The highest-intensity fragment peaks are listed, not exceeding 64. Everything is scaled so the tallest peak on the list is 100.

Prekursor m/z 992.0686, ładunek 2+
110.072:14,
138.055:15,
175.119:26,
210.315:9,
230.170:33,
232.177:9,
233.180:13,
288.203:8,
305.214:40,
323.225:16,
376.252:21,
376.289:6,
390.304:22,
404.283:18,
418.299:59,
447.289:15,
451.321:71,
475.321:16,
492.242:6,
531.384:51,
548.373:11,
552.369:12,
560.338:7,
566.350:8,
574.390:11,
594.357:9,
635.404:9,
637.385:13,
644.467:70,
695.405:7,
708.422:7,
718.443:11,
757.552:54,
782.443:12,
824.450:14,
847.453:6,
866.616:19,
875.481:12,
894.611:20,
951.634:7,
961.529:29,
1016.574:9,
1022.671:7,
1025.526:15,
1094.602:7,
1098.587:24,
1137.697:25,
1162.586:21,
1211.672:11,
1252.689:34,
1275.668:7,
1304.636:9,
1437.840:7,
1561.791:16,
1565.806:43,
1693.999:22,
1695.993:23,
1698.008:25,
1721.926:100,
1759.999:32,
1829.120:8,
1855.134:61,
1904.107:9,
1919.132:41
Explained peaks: [(110.072, "imm H"), (305.214, "intact tag"), (390.304, "a1"), (418.299, "b1"), (451.321, "y1"), (531.384, "b2"), (552.369, "y2"), (635.404, "y3-CH4SO"), (644.467, "b3"), (757.552, "b4"), (782.443, "y4-CH4SO"), (866.616, "a5"), (894.611, "b5"), (951.634, "b6"), (1022.671, "b7"), (1025.526, "y7-CH4SO"), (1137.697, "b8"), (1162.586, "y8-CH4SO"), (1275.668, "y9-CH4SO")]
Possible peptides:
1. (tmtpro)-LLLLHGADM(ox)M(ox)TK(tmtpro) 99%
Formula: C75[13C]14H153N17[15N]4O24S2
Calculated mass: 1982.1190 Da
Precursor error: +1.8 ppm
Explained intensity: 39%
Cleavages seen: 10 of 11
From protein: Ankyrin repeat domain-containing protein 2 (ANKRD2, Q9GZV1)
Taxon: Homo sapiens
Precursor neutral mass: 1982.123 Da
Order not fixed by the main ion series: none

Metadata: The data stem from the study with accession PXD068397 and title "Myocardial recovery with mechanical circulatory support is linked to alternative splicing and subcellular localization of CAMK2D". The sample under study is from Homo sapiens. The protein sample was treated with trypsin for digestion. The peptides were measured on Q Exactive HF-X. Fragment peaks have been charge-reduced to 1+ wherever their charge could be determined.